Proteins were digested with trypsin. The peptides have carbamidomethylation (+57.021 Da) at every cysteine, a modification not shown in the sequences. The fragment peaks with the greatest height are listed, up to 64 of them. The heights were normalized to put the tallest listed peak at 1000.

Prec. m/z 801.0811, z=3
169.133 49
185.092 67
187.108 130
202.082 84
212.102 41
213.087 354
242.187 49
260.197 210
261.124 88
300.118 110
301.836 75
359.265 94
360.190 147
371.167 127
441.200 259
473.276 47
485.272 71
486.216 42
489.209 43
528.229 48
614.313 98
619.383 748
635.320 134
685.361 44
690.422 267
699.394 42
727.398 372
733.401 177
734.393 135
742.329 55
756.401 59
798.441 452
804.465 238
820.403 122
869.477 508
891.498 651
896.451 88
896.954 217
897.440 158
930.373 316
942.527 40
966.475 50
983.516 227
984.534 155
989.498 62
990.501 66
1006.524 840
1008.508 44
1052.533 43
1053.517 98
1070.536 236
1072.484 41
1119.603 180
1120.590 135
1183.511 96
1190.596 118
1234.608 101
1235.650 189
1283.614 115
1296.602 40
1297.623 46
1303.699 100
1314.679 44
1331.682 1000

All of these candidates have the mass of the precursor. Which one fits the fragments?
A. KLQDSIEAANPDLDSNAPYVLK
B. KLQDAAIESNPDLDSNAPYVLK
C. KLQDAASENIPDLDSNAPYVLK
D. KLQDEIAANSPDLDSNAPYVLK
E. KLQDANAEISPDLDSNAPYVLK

(D)
Matches (b and y ions) = 13 for A, 14 for B, 13 for C, 17 for D and 14 for E.

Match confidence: 0.99
Peak annotations:
185.092,int. SP
202.082,int. NS
213.087,int. PD
242.187,b2
260.197,y2
261.124,int. PY
300.118,int. SPD
359.265,y3
360.190,int. PYV
441.200,int. PDLD
473.276,int. PYVL
485.272,b4
486.216,int. LQDE
528.229,int. PDLDS
614.313,b5
619.383,y5
690.422,y6
727.398,b6
798.441,b7
804.465,y7
869.477,b8
891.498,y8
966.475,b9-NH3
983.516,b9
989.498,y9-NH3
990.501,y9-NH3 isotope
1006.524,y9
1052.533,b10-H2O
1053.517,b10-NH3
1070.536,b10
1119.603,y10
1314.679,y12-NH3
1331.682,y12